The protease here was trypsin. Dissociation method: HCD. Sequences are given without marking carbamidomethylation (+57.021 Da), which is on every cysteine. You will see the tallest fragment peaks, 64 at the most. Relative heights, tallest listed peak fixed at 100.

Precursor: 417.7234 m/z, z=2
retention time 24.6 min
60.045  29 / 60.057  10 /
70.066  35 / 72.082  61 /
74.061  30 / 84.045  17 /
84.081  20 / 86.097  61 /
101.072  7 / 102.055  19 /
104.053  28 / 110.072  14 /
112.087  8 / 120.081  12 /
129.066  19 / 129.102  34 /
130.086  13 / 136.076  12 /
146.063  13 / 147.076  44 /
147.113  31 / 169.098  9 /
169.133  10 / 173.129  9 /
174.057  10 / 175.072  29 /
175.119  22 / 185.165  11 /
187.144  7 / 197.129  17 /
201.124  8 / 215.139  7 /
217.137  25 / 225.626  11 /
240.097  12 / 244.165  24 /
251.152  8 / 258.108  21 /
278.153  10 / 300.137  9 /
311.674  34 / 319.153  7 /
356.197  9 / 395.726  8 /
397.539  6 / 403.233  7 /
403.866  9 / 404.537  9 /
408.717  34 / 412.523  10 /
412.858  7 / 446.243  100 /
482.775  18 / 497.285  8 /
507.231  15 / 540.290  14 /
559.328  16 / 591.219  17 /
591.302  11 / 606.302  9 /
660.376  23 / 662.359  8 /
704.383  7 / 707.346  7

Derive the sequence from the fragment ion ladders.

Since the precursor at m/z 417.7234 has charge 2+, its neutral mass is 833.432 Da.

Start at 19.018 (water plus a proton) and follow the y series from the C-terminus:
y1 147.113: +128.095 = K
y2 278.153: +131.040 = M
y4 446.243: +168.090 = possibly A + P
y5 559.328: +113.085 = L/I
y6 660.376: +101.048 = T
End of the y ladder to MH+: 174.06 = tentatively S + S

Putting the steps together: [174.06 Da]TL[168.090 Da]MK. This is not a full sequence. Leu and Ile weigh the same, so both are written L.

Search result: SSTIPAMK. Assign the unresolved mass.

The gap of 174.06 is SS, calculated 174.064.
The gap of 168.090 is PA, calculated 168.090.
Calculated mass 833.432 Da; observed 833.432 Da.

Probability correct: 0.98
Explained peaks: 147.113 y1, 278.153 y2, 446.243 y4, 559.328 y5, 660.376 y6, 175.072 b2, 129.102 y1-H2O, 130.086 y1-NH3, 258.108 b3-H2O, 60.045 a1, 147.076 a2, 408.717 precursor-H2O++, 169.098 int. PA, 187.144 int. TI-CO, 197.129 int. TI-H2O, 215.139 int. TI, 300.137 int. PAM, 70.066 Imm-P, 74.061 Imm-T, 84.081 Imm-K-NH3, 86.097 Imm-L/I, 104.053 Imm-M